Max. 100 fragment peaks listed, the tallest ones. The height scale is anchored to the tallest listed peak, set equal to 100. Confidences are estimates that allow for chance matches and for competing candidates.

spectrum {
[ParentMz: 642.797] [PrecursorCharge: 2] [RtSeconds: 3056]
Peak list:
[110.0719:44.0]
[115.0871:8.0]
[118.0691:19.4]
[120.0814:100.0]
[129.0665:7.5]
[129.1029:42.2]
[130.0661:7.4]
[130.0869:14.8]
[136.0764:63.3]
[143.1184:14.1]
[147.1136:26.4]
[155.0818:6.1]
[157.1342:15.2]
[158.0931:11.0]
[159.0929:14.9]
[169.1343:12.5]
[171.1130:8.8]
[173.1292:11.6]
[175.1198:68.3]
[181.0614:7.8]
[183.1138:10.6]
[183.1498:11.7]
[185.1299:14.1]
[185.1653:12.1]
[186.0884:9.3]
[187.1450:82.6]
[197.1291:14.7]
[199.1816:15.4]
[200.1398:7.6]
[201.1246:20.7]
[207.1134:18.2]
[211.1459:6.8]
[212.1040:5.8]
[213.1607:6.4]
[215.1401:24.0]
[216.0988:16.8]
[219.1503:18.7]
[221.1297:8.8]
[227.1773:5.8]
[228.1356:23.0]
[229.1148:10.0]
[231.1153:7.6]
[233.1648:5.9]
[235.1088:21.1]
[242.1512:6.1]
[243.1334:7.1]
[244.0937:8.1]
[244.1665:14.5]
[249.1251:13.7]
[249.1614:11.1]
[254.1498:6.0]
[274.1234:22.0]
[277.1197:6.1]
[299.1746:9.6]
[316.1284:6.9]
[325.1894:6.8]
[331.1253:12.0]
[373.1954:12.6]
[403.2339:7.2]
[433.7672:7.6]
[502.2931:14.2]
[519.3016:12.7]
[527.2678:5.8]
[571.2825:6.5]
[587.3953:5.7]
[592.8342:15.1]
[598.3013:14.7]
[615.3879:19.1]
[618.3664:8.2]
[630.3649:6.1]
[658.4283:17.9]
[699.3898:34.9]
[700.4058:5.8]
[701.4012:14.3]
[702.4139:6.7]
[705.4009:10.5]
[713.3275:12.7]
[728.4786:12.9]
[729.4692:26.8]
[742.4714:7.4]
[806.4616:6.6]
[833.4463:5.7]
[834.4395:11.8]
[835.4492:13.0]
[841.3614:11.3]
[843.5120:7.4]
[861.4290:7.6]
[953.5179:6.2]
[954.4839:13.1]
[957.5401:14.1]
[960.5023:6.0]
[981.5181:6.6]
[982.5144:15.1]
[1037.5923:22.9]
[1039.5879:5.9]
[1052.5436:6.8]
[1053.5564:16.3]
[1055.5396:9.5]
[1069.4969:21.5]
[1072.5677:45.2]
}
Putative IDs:
1. SQDLQDFFER, probability 99%
PTMs: none | Molecular formula: C56H81N15O20 | Monoisotopic mass: 1283.5782 Da | Bonds covered: 5 of 9 | Precursor neutral mass: 1283.579 Da | Order not shown by the fragments: S1-Q2, L4-Q5, F7-E9
Matched peaks:
120.08 → Imm-F
175.12 → y1
1069.50 → y8
216.10 → b2
598.30 → y4
713.33 → y5
331.13 → b3
158.09 → y1-NH3

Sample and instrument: Digestion protease: trypsin. MS/MS fragmentation: HCD.